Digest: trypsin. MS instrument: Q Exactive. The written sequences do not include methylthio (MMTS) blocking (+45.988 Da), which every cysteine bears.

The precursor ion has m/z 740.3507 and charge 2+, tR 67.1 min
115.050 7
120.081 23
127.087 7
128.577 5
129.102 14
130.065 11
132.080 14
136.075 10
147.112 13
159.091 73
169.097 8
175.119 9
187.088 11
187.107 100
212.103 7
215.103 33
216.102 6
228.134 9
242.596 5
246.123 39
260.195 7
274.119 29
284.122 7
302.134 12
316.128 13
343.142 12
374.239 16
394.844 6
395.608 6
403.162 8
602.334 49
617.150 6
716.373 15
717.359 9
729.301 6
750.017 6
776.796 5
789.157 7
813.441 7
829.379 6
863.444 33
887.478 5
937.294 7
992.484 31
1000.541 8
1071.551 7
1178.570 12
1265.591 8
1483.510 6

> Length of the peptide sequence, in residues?
It contains 12 residues.

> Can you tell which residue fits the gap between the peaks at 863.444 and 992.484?
Difference 129.040, in line with glutamate (E) (residue mass 129.043).

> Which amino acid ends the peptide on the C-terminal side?
K (lysine).

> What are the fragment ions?
120.08 [immonium F], 129.10 [y1-H2O], 147.11 [y1], 159.09 [immonium W], 187.11 [a2], 212.10 [internal NP], 215.10 [b2], 228.13 [internal NL], 246.12 [internal SW-CO], 260.20 [y2], 274.12 [internal SW], 284.12 [b3-H2O], 302.13 [b3], 316.13 [internal WE], 343.14 [internal NPM], 374.24 [y3], 403.16 [internal SWE], 602.33 [y5], 716.37 [y6], 863.44 [y7], 992.48 [y8], 1178.57 [y9], 1265.59 [y10]

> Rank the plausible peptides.
DVSWEFNPMNLK
Chance of being right: 99%